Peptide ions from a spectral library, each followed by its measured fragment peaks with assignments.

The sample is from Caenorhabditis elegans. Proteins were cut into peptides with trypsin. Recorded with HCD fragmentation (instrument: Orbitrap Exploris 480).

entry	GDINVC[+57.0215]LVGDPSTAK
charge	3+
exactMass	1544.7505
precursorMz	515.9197
mz	Rel. Int.	ion
120.08	10
127.05	14
129.10	28	y1-H2O
130.09	17	y1-NH3
131.08	15
133.04	14	C(cam) immonium
136.08	64
147.11	29	y1
159.08	10
159.09	52
175.12	14
185.16	84
186.12	14
213.16	13
218.15	17	y2
230.15	15
246.13	19
247.11	21
249.16	25
252.14	14	y5^2+
260.20	12
274.12	14
284.64	12
319.20	12	y3
330.15	15
358.16	14
400.18	10	b4
401.80	9
417.15	16
499.25	16	b5
503.28	100	y5
507.80	56
583.41	39
618.33	27
636.31	13
659.28	19	b6
675.33	74	y7
706.05	12
741.49	21
747.40	12
751.43	13
752.43	20
755.40	13
772.36	15	b7
774.39	37	y8
819.44	90
848.43	17
887.48	12	y9
932.53	38
//
Conf.: probable

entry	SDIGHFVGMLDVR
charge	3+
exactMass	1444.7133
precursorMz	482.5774
mz	Rel. Int.	ion
120.08	68	F immonium
129.10	13
130.09	4
131.08	4
133.04	3
136.07	8
147.11	11
157.06	32
158.09	5	y1-NH3
167.09	7	int(GH-CO)
173.13	6
175.07	19	a2
175.12	18	y1
187.11	5
190.06	3
195.09	20	int(GH)
203.07	15	b2
214.08	13
233.16	6
235.14	5
257.16	6	y2-NH3
261.16	6
274.19	100	y2
274.22	7
308.17	10	y5-H2O^2+
326.64	3
342.15	10	int(GHF)
357.25	5
364.69	7
378.13	4
389.21	15	y3
391.13	6
391.63	6
416.69	3
421.25	12
423.20	4	int(DIGH)
427.25	5
441.23	5
441.65	6
443.21	5
447.25	13
450.26	6
455.24	6	int(IGHF)
455.64	11
462.26	5
476.20	9
502.30	15	y4
510.23	10	b5
512.69	5
528.25	7
534.34	8
535.33	5
537.28	7	y9^2+
548.77	4
554.31	5
560.33	5
565.79	6	y10^2+
585.29	5
622.33	5	y11^2+
629.29	7
633.33	6	y5
657.29	8	b6
661.41	5
669.40	6
690.36	35	y6
702.43	7
756.36	6	b7
789.42	20	y7
813.39	12	b8
893.46	4
936.49	27	y8
938.49	5
1004.39	4
//
Conf.: confident

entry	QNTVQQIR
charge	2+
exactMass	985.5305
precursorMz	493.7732
mz	Rel. Int.	ion
129.07	9
129.10	16
130.09	5
136.08	22
143.12	11
147.11	10
155.52	4
158.09	7	y1-NH3
159.09	6
171.11	7
173.13	5
175.12	38	y1
176.73	4
181.06	10
197.10	10
197.13	11
198.09	11
225.10	11	b2-H2O
226.08	15	b2-NH3
243.11	15	b2
249.16	8
266.12	4
288.20	13	y2
299.14	5
309.12	9
321.16	5
326.14	5	b3-H2O
327.13	26	b3-NH3
339.16	5
344.16	6	b3
380.19	20
381.18	18
398.20	10
399.23	5
407.20	5
408.19	9
416.26	26	y3
426.19	8	b4-NH3
430.20	7
475.76	17
476.25	37
484.68	6
484.77	93	parent-H2O^2+
509.28	7
510.26	5
527.30	17	y4-NH3
532.24	10
544.32	100	y4
593.38	4
643.39	38	y5
644.37	6
681.31	5
711.38	13
744.44	52	y6
746.34	14
800.38	6
801.41	5
811.38	7
812.36	6
858.48	14	y7
874.42	6
978.76	4
//
Conf.: confident

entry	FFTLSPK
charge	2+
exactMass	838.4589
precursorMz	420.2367
mz	Rel. Int.	ion
120.08	100	F immonium
129.10	6	y1-H2O
130.09	2	y1-NH3
136.07	6
147.11	4	y1
175.12	2
187.14	1
226.15	4	y2-H2O
244.16	29	y2
249.12	1	int(FT)
267.15	26	a2
278.16	1
295.14	5	b2
331.20	12	y3
344.20	2
351.69	1
411.23	2	parent-H2O^2+
444.28	4	y4
545.33	29	y5
555.41	1
674.38	7	y6-H2O
692.39	16	y6
859.67	1
//
Conf.: confident

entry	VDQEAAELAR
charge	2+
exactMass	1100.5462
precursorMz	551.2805
mz	Rel. Int.	ion
120.08	15
126.16	2
129.06	3
129.10	25
130.09	6
131.84	3
133.06	3
147.08	4
147.11	16
155.08	5
169.10	6
175.12	16	y1
183.08	3
186.12	3
187.11	11	a2
195.09	3
210.39	2
215.10	9	b2
216.10	3
239.15	11
240.13	17
242.04	2
244.09	9
245.08	12
246.15	6	y2
249.12	23
257.16	51
258.11	10
258.14	86
275.13	5
275.17	100
277.12	37
294.14	5
298.10	7
304.16	5
308.17	5
312.12	3
337.69	2
343.16	5	b3
359.24	7	y3
362.20	5
369.18	7
377.18	3
386.20	23
387.16	3
393.21	10
401.13	2
402.71	5
404.21	13
405.17	37
405.23	3
407.72	4
416.21	3
423.18	3
427.14	11
432.25	11
433.25	3
435.22	14	y8-H2O^2+
444.24	3
457.25	3
459.73	3
466.26	4
472.26	3
488.28	12	y4
494.76	8
515.25	7
516.24	4
533.27	6
534.26	12
541.76	4
542.28	10	parent-H2O^2+
542.76	4	parent-NH3^2+
559.32	18	y5
561.30	21
630.35	35	y6
641.33	3
674.38	12
707.41	4
759.40	28	y7
794.44	9
795.43	3
803.42	4
860.44	3
870.43	7	y8-NH3
871.41	3
887.46	17	y8
1002.49	15	y9
1003.47	7
//
Conf.: confident

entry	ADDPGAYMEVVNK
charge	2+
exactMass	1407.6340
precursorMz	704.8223
mz	Rel. Int.	ion
120.08	5
127.09	3	int(PG-CO)
129.10	26	y1-H2O
130.09	6	y1-NH3
136.07	6	Y immonium
141.07	9
147.11	13	y1
155.08	15	int(PG)
159.08	10	a2
165.59	2
172.11	3
173.13	2
175.12	4
181.10	2
185.09	9	int(DP-CO)
187.07	29	b2
199.18	5
201.12	3
207.11	2
213.09	7	int(DP)
223.20	2
226.12	22	int(PGA)
230.11	5
231.06	4	int(DD)
243.14	4	y2-H2O
244.13	8	y2-NH3
244.16	3
261.15	32	y2
261.19	3
270.11	12	int(DPG)
288.20	3
297.15	4
299.21	2
302.10	26	b3
313.15	3
338.09	3
341.14	10	int(DPGA)
356.11	4
359.95	2
360.16	6	int(MEV)
360.22	21	y3
361.19	6
366.18	4
389.18	7	int(PGAY)
399.15	3	b4
424.15	5	int(YME)
438.16	5	b5-H2O
456.17	7	b5
459.29	12	y4
504.21	5
520.22	4	int(PGAYM)
523.22	10	int(YMEV)
527.21	16	b6
545.27	3	y10-H2O^2+
549.27	4
554.28	100	y10^2+
588.33	16	y5
594.27	4
611.79	6	y11^2+
615.32	3
622.30	4
640.36	8
648.34	3
649.25	6
651.29	6
672.81	3
678.32	6
686.35	7
686.82	3
687.34	6
690.27	4	b7
696.35	4
719.37	32	y6
722.34	3
748.33	13
847.40	8
863.37	6
882.43	54	y7
938.47	9
950.36	4	b9
953.47	18	y8
961.45	3
962.42	4
981.45	3
1010.49	41	y9
1052.48	4
1066.53	7
1067.55	3
1107.55	39	y10
1179.60	4
1222.59	6	y11
1280.66	5
//
Conf.: confident